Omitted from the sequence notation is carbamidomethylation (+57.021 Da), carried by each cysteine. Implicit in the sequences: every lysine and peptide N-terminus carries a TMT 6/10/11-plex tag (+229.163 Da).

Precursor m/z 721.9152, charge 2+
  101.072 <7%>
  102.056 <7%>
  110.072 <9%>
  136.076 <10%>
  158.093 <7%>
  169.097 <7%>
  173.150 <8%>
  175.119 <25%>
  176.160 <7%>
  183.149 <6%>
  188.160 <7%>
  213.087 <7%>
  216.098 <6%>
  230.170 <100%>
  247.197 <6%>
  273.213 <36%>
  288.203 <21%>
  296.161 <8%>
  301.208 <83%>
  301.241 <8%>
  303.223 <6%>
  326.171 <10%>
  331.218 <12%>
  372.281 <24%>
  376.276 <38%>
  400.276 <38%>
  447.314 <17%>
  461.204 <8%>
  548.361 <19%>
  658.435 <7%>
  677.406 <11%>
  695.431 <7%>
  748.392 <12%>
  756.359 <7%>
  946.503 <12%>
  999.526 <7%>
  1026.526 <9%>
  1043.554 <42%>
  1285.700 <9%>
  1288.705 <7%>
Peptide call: AVPPTPAYELR
Reliability: 99%
Other possibilities: n/a
Modifications: only the fixed ones; Elemental formula: C64[13C]4H108N15[15N]O18; Calculated mass: 1441.8132 Da; Mass error: +1.8 ppm; Share of listed intensity explained: 66%; Bond coverage: 6 of 10; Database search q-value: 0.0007; From protein: Malonyl-CoA decarboxylase, mitochondrial (Mlycd, Q99J39); Location: 46-56; Measured neutral mass: 1441.816 Da; Order not fixed by the main ion series: P4-T5, P6-E9
Peaks accounted for: intact tag 230.170, b1 301.208, y9 1043.554, b2 400.276, a1 273.213, y1 175.119, a2 372.281, y2 288.203, y8 946.503, imm. Y 136.076, y9-NH3 1026.526, PAYE internal 461.204, PPT internal 296.161, imm. E 102.056, y1-NH3 158.093, PA internal 169.097, b5 695.431

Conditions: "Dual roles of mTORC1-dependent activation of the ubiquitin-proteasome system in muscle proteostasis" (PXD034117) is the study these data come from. The material is from Mus musculus. Recorded for this sample: material: skeletal muscle. Digestion: trypsin. Run on Q Exactive HF.